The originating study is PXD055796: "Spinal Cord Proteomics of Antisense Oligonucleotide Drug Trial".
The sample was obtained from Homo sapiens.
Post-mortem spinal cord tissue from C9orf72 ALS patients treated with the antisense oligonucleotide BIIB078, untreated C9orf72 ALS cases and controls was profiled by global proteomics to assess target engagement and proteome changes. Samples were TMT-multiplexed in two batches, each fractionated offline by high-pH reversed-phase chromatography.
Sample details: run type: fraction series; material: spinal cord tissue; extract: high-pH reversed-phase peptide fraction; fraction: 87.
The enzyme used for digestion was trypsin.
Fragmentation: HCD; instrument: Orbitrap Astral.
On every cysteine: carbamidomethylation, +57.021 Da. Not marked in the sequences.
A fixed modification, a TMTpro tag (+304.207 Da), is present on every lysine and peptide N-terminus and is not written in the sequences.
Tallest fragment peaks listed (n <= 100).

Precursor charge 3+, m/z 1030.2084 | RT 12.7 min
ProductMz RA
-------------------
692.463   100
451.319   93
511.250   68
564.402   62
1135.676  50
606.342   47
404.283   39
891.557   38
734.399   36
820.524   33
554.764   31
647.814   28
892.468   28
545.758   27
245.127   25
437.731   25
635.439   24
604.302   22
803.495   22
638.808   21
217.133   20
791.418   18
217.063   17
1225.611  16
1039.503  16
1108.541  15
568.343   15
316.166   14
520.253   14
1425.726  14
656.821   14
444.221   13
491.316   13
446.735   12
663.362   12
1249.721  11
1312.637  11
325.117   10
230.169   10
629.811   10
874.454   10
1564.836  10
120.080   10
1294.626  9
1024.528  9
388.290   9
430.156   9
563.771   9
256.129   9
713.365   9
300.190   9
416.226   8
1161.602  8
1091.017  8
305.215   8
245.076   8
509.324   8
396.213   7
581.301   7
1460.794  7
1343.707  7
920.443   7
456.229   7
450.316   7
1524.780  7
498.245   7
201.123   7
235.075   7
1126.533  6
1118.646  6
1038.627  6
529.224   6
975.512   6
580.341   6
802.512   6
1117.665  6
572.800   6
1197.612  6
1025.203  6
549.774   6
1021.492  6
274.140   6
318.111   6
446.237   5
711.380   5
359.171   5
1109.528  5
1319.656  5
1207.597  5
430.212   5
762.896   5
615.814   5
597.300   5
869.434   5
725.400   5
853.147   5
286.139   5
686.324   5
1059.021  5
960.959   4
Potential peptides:
#1 VSN[Deamidated]GAGTM[Oxidation]SVSLVADENPFAQGALK (99%)
Elemental formula: C121[13C]14H220N30[15N]4O45S
Calculated monoisotopic mass: 3087.6044 Da
Precursor mass error: -0.3 ppm
Backbone bonds with an ion: 22 of 24
Source protein: Gelsolin (GSN, P06396)
Location: 303-327
Protein's organism: Homo sapiens
Stretches of unproven order: A14-E16
Assignments: y1 = 451.319; y2 = 564.402; y3 = 635.439; y4 = 692.463; y5 = 820.524; y6 = 891.557; y7 = 1038.627; y8 = 1135.676; y8^2 = 568.343; y9 = 1249.721; y12 = 1564.836; b1 = 404.283; b2 = 491.316; b3 = 606.342; b4 = 663.362; b5 = 734.399; b6 = 791.418; b7 = 892.468; b8 = 1039.503; b9 = 1126.533; b10 = 1225.611; b11 = 1312.637; b12 = 1425.726; b13 = 1524.780; y5-NH3 = 803.495; y8-NH3 = 1118.646; b7-H2O = 874.454; b8-CH4SO = 975.512; b8-H2O = 1021.492; b10-CH4SO = 1161.602; b10-H2O = 1207.597; b11-H2O = 1294.626; b13-CH4SO = 1460.794; a10 = 1197.612; p-NH3^3 = 1024.528; internal-SL = 201.123; internal-M[Oxidation]S-H2O = 217.063; internal-PF-CO = 217.133; internal-M[Oxidation]S = 235.075; internal-DE = 245.076; internal-PF = 245.127; internal-SVS-H2O = 256.129; internal-SVS = 274.140; internal-VAD = 286.139; internal-VSL = 300.190; internal-PFA = 316.166; internal-NPF = 359.171; internal-ADEN = 430.156; internal-PFAQ = 444.221; imm. F = 120.080; whole tag = 305.215